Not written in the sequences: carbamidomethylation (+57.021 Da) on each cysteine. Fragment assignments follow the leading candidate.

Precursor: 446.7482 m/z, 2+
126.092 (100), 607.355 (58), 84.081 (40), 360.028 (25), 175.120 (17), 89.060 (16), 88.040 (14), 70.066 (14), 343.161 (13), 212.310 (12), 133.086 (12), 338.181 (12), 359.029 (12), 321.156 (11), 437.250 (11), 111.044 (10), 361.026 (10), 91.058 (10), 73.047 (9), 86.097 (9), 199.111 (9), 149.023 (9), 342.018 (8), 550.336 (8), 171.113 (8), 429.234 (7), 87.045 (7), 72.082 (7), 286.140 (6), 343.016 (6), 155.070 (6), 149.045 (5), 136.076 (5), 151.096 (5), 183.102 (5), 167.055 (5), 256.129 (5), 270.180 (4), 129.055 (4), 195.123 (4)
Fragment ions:
ion	m/z
y1	175.120
y2	338.181
y3	437.250
y4	550.336
y5	607.355
b2	286.140
b3	343.161
y2-NH3	321.156
a1	88.040
int GLV	270.180
V immonium	72.082
L/I immonium	86.097
K(ac)-NH3 immonium	126.092
Y immonium	136.076
Top hit: DK[Acetyl]GLVYR (very strong)
Modifications: acetylation on K2 | Matched intensity: 51% | Bonds covered: 5 of 6 | Order not shown by the fragments: D1-K2

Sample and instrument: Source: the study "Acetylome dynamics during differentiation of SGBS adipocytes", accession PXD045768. The sample is from Homo sapiens. Recorded for this sample: strain: SGBS; material: differentiating adipocytes (cells); treatment: adipogenic differentiation; extract: acetyl-lysine immunoaffinity enriched peptides. Digestion enzyme: trypsin. The spectra were recorded on Q Exactive HF.